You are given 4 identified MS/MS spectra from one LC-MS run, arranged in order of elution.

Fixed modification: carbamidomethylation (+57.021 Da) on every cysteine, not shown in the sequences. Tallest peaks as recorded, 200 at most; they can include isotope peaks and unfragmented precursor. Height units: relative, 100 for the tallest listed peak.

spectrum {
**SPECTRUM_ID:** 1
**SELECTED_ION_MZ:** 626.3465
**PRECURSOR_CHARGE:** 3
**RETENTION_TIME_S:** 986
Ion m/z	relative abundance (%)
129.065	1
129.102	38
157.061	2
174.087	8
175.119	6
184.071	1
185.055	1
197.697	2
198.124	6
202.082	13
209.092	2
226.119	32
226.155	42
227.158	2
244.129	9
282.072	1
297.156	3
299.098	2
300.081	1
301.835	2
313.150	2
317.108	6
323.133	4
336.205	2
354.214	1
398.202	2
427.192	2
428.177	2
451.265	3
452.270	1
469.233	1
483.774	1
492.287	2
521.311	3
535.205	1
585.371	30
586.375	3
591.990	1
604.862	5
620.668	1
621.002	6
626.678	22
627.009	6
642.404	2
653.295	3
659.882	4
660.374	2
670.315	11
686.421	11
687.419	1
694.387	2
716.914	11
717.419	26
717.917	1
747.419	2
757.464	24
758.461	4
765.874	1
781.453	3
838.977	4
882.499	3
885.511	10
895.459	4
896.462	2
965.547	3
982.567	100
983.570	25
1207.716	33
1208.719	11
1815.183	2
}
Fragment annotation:
y1: 175.119
y5: 585.371
y6: 686.421
y7: 757.464
y8: 885.511
y9: 982.567
y11: 1207.716
y13++: 716.914
b2: 202.082
b3: 317.108
b6: 670.315
b8: 895.459
y9-NH3: 965.547
y12-NH3++: 659.882
b2-H2O: 184.071
b2-NH3: 185.055
b3-H2O: 299.098
b3-NH3: 300.081
b4-H2O: 427.192
b4-NH3: 428.177
b6-NH3: 653.295
a2: 174.087
prec-NH3+++: 620.668
int(PQ-CO): 198.124
int(PQ): 226.119
int(KP): 226.155
int(DK): 244.129
int(PQA): 297.156
int(KPQ): 354.214
int(PQAT): 398.202
int(KPQP): 451.265
int(KP) 13C: 227.158
int(KPQP) 13C: 452.270
y5 13C: 586.375
y6 13C: 687.419
y7 13C: 758.461
b8 13C: 896.462
y9 13C: 983.570
y11 13C: 1208.719
Proposed peptide: NSDKPQPKPQATPVTLR
Estimated probability: 99%
Formula: C81H137N25O26
Species: Sordaria macrospora
Neutral mass: 1876.018 Da
Order taken from the database: N1-S2, P5-Q6, P7-K8, P13-L16

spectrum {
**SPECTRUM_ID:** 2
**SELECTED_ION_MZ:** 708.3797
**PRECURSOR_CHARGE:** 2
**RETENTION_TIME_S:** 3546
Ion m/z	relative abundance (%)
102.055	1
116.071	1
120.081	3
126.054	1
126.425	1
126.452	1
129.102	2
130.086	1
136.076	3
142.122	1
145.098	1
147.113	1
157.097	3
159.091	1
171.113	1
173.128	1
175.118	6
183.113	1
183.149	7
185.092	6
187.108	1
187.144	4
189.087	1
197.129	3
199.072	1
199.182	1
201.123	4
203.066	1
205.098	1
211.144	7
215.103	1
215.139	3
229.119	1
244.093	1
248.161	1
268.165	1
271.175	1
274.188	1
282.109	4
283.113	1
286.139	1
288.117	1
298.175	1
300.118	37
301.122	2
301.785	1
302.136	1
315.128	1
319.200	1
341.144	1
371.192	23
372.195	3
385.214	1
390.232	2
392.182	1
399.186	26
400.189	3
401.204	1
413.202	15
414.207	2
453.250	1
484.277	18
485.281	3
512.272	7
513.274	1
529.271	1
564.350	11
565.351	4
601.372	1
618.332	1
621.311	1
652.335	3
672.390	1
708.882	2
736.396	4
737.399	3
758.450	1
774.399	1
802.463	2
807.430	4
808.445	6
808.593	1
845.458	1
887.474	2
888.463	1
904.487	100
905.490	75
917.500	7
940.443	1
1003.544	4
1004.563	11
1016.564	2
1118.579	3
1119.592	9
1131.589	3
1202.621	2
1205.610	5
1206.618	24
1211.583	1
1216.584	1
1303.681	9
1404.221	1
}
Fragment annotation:
y1: 175.118
y4: 564.350
y6: 736.396
y7: 807.430
y8: 904.487
y10: 1118.579
y11: 1205.610
b2: 211.144
b3: 298.175
b4: 413.202
b5: 512.272
y2-NH3: 271.175
a2: 183.149
a5: 484.277
int(PS-CO): 157.097
int(PS): 185.092
int(DV-CO): 187.108
int(VP): 197.129
int(SD): 203.066
int(DV): 215.103
int(AGD): 244.093
int(VPA): 268.165
int(PSD-H2O): 282.109
int(PSD): 300.118
int(SDV): 302.136
int(PAGD): 341.144
int(DYL): 392.182
int(PSDV): 399.186
imm(Y): 136.076
int(PSD-H2O) 13C: 283.113
int(PSD) 13C: 301.122
int(PSDV) 13C: 400.189
b4 13C: 414.207
a5 13C: 485.281
b5 13C: 513.274
y4 13C: 565.351
y6 13C: 737.399
y8 13C: 905.490
Proposed peptide: IPSDVPAGDYLLR
Estimated probability: 99%
Formula: C64H102N16O20
Species: Sordaria macrospora
Neutral mass: 1414.745 Da
Order taken from the database: I1-P2, G8-D9, Y10-L12
Apparently also in the isolation window: LTADVDALDIAATK (2+, m/z 708.88): y1 147.113, b2 215.139, y2 248.161, y4 390.232, b4 401.204, y8 802.463, y10 1016.564, y11 1131.589, y12 1202.621

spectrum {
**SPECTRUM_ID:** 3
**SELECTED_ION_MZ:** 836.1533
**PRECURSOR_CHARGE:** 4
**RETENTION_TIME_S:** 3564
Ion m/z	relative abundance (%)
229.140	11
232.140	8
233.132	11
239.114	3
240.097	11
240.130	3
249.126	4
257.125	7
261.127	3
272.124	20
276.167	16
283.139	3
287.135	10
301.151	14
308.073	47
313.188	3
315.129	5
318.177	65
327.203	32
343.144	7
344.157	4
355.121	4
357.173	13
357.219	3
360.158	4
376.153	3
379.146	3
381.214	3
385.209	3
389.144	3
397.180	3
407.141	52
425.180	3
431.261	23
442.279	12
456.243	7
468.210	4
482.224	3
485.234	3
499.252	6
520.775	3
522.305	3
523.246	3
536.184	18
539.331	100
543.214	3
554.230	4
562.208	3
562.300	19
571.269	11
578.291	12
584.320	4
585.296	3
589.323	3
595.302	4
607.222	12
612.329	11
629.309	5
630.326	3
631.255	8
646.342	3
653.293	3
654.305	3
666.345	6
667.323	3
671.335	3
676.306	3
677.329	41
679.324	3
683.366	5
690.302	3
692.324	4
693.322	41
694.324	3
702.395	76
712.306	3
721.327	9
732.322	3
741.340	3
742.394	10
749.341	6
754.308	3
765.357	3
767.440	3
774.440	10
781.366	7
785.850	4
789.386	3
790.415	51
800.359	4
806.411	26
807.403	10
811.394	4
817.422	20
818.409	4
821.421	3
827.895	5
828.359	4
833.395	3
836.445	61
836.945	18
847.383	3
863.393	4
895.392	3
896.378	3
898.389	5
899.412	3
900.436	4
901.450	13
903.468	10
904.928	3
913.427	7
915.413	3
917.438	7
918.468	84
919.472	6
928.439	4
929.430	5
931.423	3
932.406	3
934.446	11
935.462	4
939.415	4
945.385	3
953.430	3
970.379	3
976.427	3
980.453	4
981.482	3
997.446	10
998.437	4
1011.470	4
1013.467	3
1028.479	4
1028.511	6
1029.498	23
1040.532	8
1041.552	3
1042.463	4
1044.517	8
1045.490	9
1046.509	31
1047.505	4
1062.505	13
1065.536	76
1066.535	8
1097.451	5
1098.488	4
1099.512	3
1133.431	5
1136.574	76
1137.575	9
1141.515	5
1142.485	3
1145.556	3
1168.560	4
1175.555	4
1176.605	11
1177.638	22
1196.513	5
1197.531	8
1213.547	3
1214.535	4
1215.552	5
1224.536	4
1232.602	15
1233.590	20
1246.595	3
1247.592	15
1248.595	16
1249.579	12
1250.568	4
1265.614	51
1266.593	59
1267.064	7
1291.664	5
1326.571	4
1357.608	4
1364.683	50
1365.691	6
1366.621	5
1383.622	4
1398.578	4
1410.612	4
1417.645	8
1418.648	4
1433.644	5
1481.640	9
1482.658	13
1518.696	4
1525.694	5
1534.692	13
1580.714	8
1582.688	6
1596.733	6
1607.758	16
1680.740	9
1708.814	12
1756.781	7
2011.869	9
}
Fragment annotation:
y3: 318.177
y4: 431.261
y5: 562.300
y6: 677.329
y7: 790.415
y8: 918.468
y9: 1046.509
y10: 1175.555
y11: 1232.602
y14: 1518.696
b3: 327.203
b5: 499.252
b6: 612.329
b7: 683.366
b16++: 789.386
y3-NH3: 301.151
y8-NH3: 901.450
y9-H2O: 1028.511
y9-NH3: 1029.498
y11-NH3: 1215.552
y17-NH3++: 931.423
y21-H2O++: 1141.515
y23-H2O++: 1213.547
b5-NH3: 482.224
b6-NH3: 595.302
b7-NH3: 666.345
int(VGD): 272.124
int(AQS): 287.135
int(LAQ): 313.188
int(QGE): 315.129
int(AQSG): 344.157
int(LDM): 360.158
int(IVGD): 385.209
int(QQLD): 485.234
y8 13C: 919.472
y9 13C: 1047.505
Proposed peptide: NIVGDLAQSGSIGHNNM[+15.9949]VTGQGEQQLDMINGK
Estimated probability: 90%
Formula: C136H225N43O51S2
Species: Sordaria macrospora
Neutral mass: 3340.584 Da
Order taken from the database: N1-V3, G4-D5, Q8-N16, M17-V18, T19-Q21, N30-K32

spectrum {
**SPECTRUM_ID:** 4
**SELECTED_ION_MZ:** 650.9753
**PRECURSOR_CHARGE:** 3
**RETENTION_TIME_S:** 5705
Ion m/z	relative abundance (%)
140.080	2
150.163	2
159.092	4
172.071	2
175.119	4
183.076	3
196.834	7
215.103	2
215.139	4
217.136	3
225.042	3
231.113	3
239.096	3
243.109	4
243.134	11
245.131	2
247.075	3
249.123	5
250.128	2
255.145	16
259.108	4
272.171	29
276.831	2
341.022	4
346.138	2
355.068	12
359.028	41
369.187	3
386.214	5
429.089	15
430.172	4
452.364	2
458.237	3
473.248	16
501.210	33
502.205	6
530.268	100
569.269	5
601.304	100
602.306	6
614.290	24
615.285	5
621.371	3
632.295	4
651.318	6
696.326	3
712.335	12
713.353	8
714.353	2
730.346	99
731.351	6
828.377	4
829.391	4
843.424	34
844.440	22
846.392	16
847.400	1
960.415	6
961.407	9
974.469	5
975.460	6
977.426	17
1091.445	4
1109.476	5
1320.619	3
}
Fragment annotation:
y1: 175.119
y2: 272.171
y3: 386.214
y4: 473.248
y5: 530.268
y6: 601.304
y7: 730.346
y8: 843.424
y9: 974.469
b6: 632.295
b8: 846.392
b9: 977.426
y2-NH3: 255.145
y3-NH3: 369.187
y7-H2O: 712.335
y16-NH3++: 829.391
b2-H2O: 259.108
b4-H2O: 430.172
b5-H2O: 501.210
b6-H2O: 614.290
b6-NH3: 615.285
b7-H2O: 713.353
b8-H2O: 828.377
b9-NH3: 960.415
b10-NH3: 1091.445
a2: 249.123
int(GN): 172.071
int(VD): 215.103
int(LE-CO): 215.139
int(ML-CO): 217.136
int(GNA): 243.109
int(LE): 243.134
int(ML): 245.131
int(DM): 247.075
y6 13C: 602.306
b7-H2O 13C: 714.353
y7 13C: 731.351
b8 13C: 847.400
Proposed peptide: EFGNALVDMMLEAGSNPR
Estimated probability: 99%
Formula: C82H131N23O28S2
Species: Sordaria macrospora
Neutral mass: 1949.904 Da
Order taken from the database: E1-L6, V7-D8

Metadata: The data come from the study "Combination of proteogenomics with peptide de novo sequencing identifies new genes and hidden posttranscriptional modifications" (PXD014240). Sampled organism(s): Sordaria macrospora. Recorded for this sample: strain: R19027 (wild type); genotype: wild type; genome: PRJNA391581; material: mycelium; time: 7 days; medium: BMM liquid medium; method: trypsin digestion, pH 8. Proteolysis was carried out with trypsin.